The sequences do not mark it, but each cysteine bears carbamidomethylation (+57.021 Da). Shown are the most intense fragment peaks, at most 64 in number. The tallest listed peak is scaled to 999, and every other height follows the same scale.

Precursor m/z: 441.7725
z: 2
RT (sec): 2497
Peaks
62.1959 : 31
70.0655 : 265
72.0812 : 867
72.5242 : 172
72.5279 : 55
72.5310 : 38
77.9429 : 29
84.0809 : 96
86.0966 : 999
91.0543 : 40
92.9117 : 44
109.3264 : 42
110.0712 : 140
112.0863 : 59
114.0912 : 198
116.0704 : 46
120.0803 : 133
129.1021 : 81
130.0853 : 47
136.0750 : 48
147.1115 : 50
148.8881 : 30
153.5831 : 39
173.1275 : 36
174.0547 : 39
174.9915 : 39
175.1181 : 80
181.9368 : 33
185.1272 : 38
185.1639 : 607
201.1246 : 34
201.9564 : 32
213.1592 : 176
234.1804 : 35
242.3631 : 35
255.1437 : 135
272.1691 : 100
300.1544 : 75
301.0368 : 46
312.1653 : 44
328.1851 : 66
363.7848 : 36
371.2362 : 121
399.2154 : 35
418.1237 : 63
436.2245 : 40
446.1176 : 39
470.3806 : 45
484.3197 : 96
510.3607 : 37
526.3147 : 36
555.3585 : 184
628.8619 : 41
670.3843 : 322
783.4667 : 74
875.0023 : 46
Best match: VLDAIVPR 0.99
PTMs: none | Molecular formula: C40H71N11O11 | Intensity explained: 67% | Cleavages seen: 7 of 7 | From protein: Gamma-glutamyl phosphate reductase (proA, A0A0K2GAX5) | Order not fixed by the main ion series: none
Assigned peaks: [(70.07, "imm. P"), (72.08, "imm. V"), (86.10, "imm. L/I"), (112.09, "imm. R-NH3"), (175.12, "y1"), (185.13, "int. AI"), (185.16, "a2"), (213.16, "b2"), (255.14, "y2-NH3"), (272.17, "y2"), (300.15, "int. LDA"), (328.19, "b3"), (371.24, "y3"), (484.32, "y4"), (555.36, "y5"), (670.38, "y6"), (783.47, "y7")]

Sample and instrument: Taxon: Nitrospira moscoviensis. Experimental condition: run type: fraction series; strain: M-1; genome: NZ_CP011801.1; material: cells; medium: NOB mineral salts medium with nitrite; setting: membrane bioreactor, steady state; extract: soluble protein fraction, high pH reversed-phase fractionated; fraction: high pH fraction 6. Digestion enzyme: trypsin. Acquired on Q Exactive.